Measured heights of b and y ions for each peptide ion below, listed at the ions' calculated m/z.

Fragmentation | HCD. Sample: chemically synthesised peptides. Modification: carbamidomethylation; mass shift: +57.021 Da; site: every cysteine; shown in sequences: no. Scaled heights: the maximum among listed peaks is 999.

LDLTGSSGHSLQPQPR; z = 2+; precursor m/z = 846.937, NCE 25
175.119 : 100 y1+
229.118 : 80 b2+
272.172 : 300 y2+
443.250 : 80 b4+
497.283 : 999 y4+
587.304 : 60 b6+
625.342 : 400 y5+
625.815 : 260 y12++
676.339 : 350 y13++
731.357 : 60 b8+
732.881 : 799 y14++
738.426 : 150 y6+
790.395 : 130 y15++
825.458 : 340 y7+
868.416 : 230 b9+
955.448 : 60 b10+
962.517 : 140 y8+
1019.538 : 210 y9+
1068.532 : 170 b11+
1106.570 : 190 y10+
1193.602 : 120 y11+
1196.591 : 599 b12+
1250.624 : 130 y12+
1351.671 : 120 y13+
1421.702 : 190 b14+

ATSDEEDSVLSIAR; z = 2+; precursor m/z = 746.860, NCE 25
173.092 : 420 b2+
175.119 : 160 y1+
246.156 : 470 y2+
359.240 : 280 y3+
375.151 : 220 b4+
446.272 : 939 y4+
504.194 : 220 b5+
559.356 : 999 y5+
559.788 : 40 y10++
617.302 : 10 y11++
633.236 : 150 b6+
658.425 : 350 y6+
660.818 : 190 y12++
711.341 : 120 y13++
745.457 : 609 y7+
748.263 : 130 b7+
835.295 : 70 b8+
860.484 : 989 y8+
934.364 : 130 b9+
989.526 : 969 y9+
1047.448 : 70 b10+
1118.569 : 420 y10+
1134.480 : 20 b11+
1233.596 : 360 y11+
1247.564 : 10 b12+
1320.628 : 529 y12+

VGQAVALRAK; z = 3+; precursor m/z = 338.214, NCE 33
147.113 : 50 y1+
157.097 : 70 b2+
218.150 : 40 y2+
279.690 : 60 y5++
285.156 : 60 b3+
329.224 : 50 y6++
356.193 : 20 b4+
364.742 : 20 y7++
374.251 : 110 y3+
457.283 : 20 y9++
487.335 : 280 y4+
558.372 : 999 y5+
657.441 : 440 y6+
728.478 : 529 y7+

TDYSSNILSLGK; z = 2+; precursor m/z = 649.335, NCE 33
147.113 : 90 y1+
204.134 : 440 y2+
217.082 : 999 b2+
317.218 : 270 y3+
380.145 : 170 b3+
404.250 : 849 y4+
467.177 : 60 b4+
517.334 : 579 y5+
541.298 : 30 y10++
630.419 : 190 y6+
668.252 : 30 b6+
744.461 : 210 y7+
781.336 : 40 b7+
831.493 : 599 y8+
918.525 : 929 y9+
1081.589 : 519 y10+
1196.616 : 80 y11+

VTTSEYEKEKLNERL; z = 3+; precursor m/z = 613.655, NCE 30
132.102 : 20 y1+
201.123 : 190 b2+
288.203 : 30 y2+
386.737 : 20 y6++
417.246 : 20 y3+
515.306 : 50 y8++
531.289 : 70 y4+
579.828 : 40 y9++
644.373 : 60 y5+
661.359 : 150 y10++
725.880 : 130 y11++
769.396 : 430 y12++
772.468 : 50 y6+
819.920 : 999 y13++
870.444 : 519 y14++
901.510 : 60 y7+
1029.605 : 30 y8+
1321.711 : 10 y10+